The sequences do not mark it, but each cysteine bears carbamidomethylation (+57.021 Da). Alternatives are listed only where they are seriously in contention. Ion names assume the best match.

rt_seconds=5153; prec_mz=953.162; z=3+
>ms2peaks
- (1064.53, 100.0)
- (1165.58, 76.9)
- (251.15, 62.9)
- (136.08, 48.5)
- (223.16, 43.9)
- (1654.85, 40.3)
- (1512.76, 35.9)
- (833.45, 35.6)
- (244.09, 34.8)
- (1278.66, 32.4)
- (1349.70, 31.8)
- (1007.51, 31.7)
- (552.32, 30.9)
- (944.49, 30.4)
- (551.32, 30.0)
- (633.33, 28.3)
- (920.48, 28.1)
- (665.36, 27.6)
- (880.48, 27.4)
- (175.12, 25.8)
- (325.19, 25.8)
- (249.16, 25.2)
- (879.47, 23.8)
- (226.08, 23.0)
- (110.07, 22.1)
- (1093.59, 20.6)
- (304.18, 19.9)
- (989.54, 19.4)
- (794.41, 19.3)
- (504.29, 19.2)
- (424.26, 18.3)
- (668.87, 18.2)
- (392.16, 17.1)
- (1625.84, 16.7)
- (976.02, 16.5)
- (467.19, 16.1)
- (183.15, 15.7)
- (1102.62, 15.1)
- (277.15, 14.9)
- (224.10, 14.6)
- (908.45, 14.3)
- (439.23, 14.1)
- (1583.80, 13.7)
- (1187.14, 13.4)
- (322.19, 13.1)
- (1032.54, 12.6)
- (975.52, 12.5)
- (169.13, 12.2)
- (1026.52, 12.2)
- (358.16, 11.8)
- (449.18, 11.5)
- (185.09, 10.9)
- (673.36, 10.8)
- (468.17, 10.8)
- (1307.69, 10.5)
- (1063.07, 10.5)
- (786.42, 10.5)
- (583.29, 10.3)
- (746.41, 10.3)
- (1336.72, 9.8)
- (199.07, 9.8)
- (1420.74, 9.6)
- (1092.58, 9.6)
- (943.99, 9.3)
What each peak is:
175.12 → y_1 +R
504.29 → y_3 +SK(gg)
633.33 → y_4 +E
746.41 → y_5 +L
833.45 → y_6 +S
920.48 → y_7 +S
1007.51 → y_8 +S
1064.53 → y_9 +G
1165.58 → y_10 +T
583.29 → y_10++
1278.66 → y_11 +L
1349.70 → y_12 +A
1512.76 → y_13 +Y
1625.84 → y_14 +I
975.52 → y_17++ +PVQ
1032.54 → y_18++ +N
1187.14 → y_21++ +PIV
1307.69 → y_24++ +PSG
244.09 → b_2 +EN
794.41 → b_8
908.45 → b_9 +N
226.08 → b_2-H2O
467.19 → b_5-H2O
468.17 → b_5-NH3
185.09 → int PS
249.16 → int IY-CO
277.15 → int IY
325.19 → int PVQ
424.26 → int PIVN
439.23 → int NPVQ
551.32 → int PSGPIV
136.08 → imm Y
976.02 → y_17++ iso1
Leading candidate: ENPSGPIVNPVQIYALTGSSSLESK(gg)R
Confidence: very strong
Close rivals: none
PTMs: a diglycine remnant of ubiquitin on K25; Molecular formula: C123H201N35O43; Monoisotopic mass: 2856.4617 Da; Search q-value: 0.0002; Source protein: Two-component sensor molecule (A0A0F7SLG5); Residues: 1076-1101; Protein's organism: Phaffia rhodozyma; Measured neutral mass: 2856.464 Da

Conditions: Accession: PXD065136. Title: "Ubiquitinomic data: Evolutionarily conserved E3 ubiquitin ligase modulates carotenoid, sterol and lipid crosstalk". organism=Phaffia rhodozyma. enzyme=trypsin. The fragmentation method was HCD, and the measurements were made on Q Exactive HF-X.